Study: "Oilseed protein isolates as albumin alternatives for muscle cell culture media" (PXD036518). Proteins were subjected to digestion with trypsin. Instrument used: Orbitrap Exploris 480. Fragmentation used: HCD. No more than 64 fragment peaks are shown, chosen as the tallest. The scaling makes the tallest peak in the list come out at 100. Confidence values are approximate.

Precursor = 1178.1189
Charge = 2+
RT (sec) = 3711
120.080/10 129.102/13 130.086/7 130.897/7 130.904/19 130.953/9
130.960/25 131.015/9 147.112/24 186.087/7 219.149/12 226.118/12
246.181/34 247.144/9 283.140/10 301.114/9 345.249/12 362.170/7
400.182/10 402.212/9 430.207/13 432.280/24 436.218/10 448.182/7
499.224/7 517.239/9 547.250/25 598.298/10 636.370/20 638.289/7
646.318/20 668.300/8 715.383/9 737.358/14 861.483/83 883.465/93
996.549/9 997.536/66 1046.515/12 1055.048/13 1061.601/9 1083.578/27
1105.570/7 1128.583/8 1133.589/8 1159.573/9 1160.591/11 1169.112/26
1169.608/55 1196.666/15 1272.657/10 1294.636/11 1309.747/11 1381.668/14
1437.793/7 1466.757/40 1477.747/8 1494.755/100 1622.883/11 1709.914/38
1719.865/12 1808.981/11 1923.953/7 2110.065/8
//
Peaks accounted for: none
Top hit: no peptide assigned
Measured neutral mass: 2354.223 Da